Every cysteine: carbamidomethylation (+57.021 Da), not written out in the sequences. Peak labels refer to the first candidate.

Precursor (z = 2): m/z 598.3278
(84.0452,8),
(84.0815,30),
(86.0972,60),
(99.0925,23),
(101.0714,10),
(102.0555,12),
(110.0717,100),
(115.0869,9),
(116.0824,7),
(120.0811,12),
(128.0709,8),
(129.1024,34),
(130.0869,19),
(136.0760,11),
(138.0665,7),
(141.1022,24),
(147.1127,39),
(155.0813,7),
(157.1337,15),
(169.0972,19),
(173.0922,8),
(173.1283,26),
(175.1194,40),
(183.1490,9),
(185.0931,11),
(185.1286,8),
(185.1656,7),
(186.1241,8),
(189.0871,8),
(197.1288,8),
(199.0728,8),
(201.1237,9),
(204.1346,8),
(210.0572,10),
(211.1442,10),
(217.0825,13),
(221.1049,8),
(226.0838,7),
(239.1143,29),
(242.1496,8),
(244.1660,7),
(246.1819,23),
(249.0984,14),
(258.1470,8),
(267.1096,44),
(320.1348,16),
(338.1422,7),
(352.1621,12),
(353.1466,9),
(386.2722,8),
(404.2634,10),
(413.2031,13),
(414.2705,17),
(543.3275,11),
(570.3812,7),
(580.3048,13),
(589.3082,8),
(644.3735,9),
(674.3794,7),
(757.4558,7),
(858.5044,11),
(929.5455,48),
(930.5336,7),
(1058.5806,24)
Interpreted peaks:
ion	m/z
Imm-H	110.0717
Imm-L/I	86.0972
y(9)	929.5455
b(2)	267.1096
y(1)	175.1194
a(2)	239.1143
y(10)	1058.5806
b(3)-18	320.1348
AI-28 internal	157.1337
b(2)-18	249.0984
Imm-E	102.0555
y(8)	858.5044
y(5)	543.3275
PS internal	185.0931
y(6)	644.3735
AI internal	185.1286
AT internal	173.0922
Imm-E-18	84.0452
y(7)	757.4558
b(3)	338.1422
AT-18 internal	155.0813
Peptide: HEATITPSAIR [99%]
PTMs: none
Elemental formula: C51H86N16O17
Precursor error: +4.5 ppm
Cleavages seen: 7 of 10
Protein: Large ribosomal subunit protein mL38 (mrpl-38, Q9BL86)
Protein positions: 287-297
Species: Caenorhabditis elegans
Precursor neutral mass: 1194.641 Da

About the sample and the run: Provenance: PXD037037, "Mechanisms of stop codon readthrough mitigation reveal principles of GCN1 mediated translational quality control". The study's record names Caenorhabditis elegans and Homo sapiens. Enzyme: trypsin. Data were collected with HCD fragmentation on Q Exactive HF.